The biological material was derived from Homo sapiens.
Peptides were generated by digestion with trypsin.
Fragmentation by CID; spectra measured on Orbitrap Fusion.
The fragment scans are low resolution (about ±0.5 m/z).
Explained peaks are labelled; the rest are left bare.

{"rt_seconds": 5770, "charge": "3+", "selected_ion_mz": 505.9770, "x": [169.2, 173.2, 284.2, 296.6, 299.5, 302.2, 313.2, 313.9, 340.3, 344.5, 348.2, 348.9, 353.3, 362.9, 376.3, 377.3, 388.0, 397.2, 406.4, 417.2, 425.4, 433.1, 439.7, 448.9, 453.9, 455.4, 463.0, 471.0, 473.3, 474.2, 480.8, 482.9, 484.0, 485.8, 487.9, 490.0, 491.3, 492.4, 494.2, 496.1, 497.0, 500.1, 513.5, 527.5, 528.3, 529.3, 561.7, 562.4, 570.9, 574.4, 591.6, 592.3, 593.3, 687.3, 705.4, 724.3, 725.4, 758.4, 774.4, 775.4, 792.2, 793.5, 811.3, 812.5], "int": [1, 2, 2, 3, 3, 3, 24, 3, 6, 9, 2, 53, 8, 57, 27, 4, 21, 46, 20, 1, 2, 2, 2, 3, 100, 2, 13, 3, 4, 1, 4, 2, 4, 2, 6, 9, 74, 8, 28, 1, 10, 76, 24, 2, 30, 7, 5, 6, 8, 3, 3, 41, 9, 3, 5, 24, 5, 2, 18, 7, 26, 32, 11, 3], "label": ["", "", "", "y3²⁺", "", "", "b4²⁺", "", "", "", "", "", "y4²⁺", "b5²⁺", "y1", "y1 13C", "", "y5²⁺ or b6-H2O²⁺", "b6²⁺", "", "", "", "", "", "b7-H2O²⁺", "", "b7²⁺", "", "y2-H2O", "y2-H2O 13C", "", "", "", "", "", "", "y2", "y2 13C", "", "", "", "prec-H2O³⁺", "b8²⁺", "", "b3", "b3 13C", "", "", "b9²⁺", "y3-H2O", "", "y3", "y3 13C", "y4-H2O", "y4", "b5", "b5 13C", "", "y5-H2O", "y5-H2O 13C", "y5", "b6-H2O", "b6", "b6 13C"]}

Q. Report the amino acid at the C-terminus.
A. Residue: lysine (K).

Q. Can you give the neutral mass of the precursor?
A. Neutral mass: 1514.909 Da; formula: (m/z − 1.00728) × 3.

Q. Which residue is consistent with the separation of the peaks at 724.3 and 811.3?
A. They sit 87.0 apart, and that matches serine (S) (residue mass 87.0).

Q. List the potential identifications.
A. [TMT6plex]-LANPVSLTDK[TMT6plex] (prob. 0.99)

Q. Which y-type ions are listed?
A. y1, y2, y3, y4 and y5.

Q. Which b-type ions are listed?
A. b3, b4, b5, b6, b7, b8 and b9.